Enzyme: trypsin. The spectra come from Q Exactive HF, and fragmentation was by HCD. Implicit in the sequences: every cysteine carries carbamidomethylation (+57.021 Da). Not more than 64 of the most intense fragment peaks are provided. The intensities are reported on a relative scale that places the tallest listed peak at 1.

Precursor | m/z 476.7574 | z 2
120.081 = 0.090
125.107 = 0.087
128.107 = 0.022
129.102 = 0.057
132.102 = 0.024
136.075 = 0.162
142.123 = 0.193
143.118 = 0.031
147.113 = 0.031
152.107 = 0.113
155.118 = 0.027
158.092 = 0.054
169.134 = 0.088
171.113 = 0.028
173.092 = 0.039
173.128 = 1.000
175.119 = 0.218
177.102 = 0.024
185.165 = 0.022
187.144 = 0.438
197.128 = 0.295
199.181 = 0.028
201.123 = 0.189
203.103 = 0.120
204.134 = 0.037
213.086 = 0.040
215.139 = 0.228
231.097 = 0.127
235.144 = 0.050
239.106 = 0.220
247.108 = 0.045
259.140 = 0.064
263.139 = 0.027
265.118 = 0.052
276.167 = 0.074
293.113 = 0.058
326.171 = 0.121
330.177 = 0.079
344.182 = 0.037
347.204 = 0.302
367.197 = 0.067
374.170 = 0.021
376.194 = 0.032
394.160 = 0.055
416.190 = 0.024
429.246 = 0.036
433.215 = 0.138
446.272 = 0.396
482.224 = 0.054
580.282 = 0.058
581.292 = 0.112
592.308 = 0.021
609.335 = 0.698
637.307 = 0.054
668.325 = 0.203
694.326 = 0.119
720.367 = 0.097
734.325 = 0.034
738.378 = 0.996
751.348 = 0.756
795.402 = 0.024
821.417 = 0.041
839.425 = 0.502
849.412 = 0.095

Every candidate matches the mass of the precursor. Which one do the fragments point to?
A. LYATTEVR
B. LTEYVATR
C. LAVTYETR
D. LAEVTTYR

Candidate B, LTEYVATR.

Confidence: high
Peak labels:
y_1: 175.119
y_2: 276.167
y_3: 347.204
y_4: 446.272
y_5: 609.335
y_6: 738.378
y_7: 839.425
b_2: 215.139
b_3: 344.182
y_1-NH3: 158.092
y_2-NH3: 259.140
y_3-NH3: 330.177
y_4-NH3: 429.246
y_5-NH3: 592.308
y_6-H2O: 720.367
y_7-H2O: 821.417
b_2-H2O: 197.128
b_3-H2O: 326.171
a_2: 187.144
int(VA-CO): 143.118
int(VA): 171.113
int(AT): 173.092
int(TE-CO): 203.103
int(TE-H2O): 213.086
int(TE): 231.097
int(YV-CO): 235.144
int(YV): 263.139
int(EY-CO): 265.118
int(EY): 293.113
int(TEY): 394.160
imm(Y): 136.075